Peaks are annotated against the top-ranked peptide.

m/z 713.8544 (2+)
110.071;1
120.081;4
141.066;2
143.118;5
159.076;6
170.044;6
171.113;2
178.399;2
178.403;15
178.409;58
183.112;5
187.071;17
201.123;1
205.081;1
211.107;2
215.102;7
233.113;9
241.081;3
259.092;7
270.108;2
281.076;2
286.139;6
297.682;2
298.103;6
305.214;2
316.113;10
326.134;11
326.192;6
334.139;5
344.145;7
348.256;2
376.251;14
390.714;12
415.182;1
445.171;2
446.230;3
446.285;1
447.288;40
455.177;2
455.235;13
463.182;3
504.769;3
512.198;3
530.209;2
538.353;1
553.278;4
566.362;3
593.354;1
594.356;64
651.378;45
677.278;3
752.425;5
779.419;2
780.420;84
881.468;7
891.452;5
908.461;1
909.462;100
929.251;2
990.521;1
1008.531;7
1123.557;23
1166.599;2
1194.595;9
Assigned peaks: 233.113 = y2, 376.251 = b1, 447.288 = b2, 594.356 = b3, 651.378 = b4, 780.420 = b5, 909.462 = b6, 1008.531 = b7, 1123.557 = b8, 1194.595 = b9, 215.102 = y2-H2O, 286.139 = y3-H2O, 891.452 = b6-H2O, 990.521 = b7-H2O, 348.256 = a1, 566.362 = a3, 752.425 = a5, 881.468 = a6, 1166.599 = a9, 143.118 = internal-AV-CO, 159.076 = internal-GE-CO, 171.113 = internal-AV, 187.071 = internal-GE, 241.081 = internal-EE-H2O, 259.092 = internal-EE, 298.103 = internal-GEE-H2O, 316.113 = internal-GEE, 326.134 = internal-EVD-H2O, 334.139 = internal-FGE, 344.145 = internal-EVD, 415.182 = internal-GEEV, 463.182 = internal-FGEE, 120.081 = imm. F, 305.214 = whole tag
Candidates, best first:
1. [TMTpro]-AAFGEEVDAVD: confident, 99%
Modifications: a TMTpro tag on the N-terminus | Calculated monoisotopic mass: 1425.6948 Da | Intensity explained: 77% | Protein: DNA fragmentation factor subunit alpha (DFFA, O00273) | Residues: 214-224 | Precursor neutral mass: 1425.694 Da | Specificity: one end was not made by the enzyme | Stretches of unproven order: V10-D11

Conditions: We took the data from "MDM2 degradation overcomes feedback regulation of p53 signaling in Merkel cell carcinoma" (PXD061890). In terms of species, the sample is from Homo sapiens. Cleavage enzyme: trypsin. Instrument: Orbitrap Fusion Lumos, HCD.